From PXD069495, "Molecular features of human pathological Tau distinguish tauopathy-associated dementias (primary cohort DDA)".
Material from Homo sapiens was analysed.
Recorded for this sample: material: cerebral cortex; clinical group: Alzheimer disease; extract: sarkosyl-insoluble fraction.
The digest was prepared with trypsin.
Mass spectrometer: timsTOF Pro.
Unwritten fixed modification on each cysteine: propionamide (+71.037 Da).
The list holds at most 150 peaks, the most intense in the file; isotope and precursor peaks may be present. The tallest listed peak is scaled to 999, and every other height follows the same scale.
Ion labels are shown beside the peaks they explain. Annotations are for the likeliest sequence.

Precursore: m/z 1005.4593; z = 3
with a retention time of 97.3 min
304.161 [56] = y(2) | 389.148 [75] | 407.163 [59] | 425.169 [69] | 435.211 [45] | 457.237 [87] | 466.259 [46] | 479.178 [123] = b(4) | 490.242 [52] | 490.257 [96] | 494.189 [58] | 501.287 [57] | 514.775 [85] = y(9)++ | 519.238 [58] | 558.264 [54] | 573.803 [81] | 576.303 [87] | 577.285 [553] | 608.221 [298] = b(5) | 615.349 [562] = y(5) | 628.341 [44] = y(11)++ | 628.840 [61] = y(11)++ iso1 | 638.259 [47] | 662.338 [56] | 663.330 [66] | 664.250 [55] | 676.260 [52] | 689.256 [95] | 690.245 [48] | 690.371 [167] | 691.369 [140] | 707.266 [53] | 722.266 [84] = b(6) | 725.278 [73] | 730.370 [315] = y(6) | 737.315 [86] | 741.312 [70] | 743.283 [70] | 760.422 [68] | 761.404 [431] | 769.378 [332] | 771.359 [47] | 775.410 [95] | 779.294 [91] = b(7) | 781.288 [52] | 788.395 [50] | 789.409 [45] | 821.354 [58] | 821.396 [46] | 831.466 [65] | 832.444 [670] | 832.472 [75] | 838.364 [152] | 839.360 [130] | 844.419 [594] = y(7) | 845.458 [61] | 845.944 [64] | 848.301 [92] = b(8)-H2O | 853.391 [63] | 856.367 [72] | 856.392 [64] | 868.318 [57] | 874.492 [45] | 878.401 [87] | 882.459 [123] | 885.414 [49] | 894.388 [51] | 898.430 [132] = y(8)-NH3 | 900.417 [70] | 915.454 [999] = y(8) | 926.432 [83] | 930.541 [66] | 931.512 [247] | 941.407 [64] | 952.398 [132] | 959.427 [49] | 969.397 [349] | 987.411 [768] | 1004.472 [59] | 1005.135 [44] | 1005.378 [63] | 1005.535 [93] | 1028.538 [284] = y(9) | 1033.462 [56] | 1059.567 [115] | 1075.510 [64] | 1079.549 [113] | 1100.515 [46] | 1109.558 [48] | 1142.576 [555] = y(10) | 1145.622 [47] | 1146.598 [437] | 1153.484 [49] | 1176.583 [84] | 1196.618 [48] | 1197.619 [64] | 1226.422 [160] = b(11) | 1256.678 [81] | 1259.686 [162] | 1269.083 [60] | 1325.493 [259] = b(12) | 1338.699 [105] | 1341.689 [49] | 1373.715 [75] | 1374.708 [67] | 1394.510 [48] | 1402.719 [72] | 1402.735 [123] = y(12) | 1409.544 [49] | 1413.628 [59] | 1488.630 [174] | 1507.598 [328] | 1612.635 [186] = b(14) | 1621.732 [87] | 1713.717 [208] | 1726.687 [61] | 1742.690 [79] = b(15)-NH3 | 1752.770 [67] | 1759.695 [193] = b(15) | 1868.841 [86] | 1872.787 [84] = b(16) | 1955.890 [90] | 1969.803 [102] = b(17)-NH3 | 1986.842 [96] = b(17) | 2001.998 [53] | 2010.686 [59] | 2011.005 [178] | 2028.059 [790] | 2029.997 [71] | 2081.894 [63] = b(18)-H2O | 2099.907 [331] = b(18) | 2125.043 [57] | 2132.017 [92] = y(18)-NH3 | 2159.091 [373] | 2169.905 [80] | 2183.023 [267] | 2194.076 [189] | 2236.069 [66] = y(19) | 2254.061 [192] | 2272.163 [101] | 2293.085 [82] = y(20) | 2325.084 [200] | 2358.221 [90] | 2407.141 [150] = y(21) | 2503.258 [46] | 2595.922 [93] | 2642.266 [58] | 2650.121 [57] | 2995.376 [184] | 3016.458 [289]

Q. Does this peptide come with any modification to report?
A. No, none to report.

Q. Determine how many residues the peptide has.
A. Residues: 26.

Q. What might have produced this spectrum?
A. SDFEENGSMDNVCLFLNLANDPTIER (0.99)

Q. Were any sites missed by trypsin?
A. Missed cleavages: none.

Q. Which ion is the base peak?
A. The peak at m/z 915.454 comes from y(8), that is, the last 8 residues (ANDPTIER), charge 1+.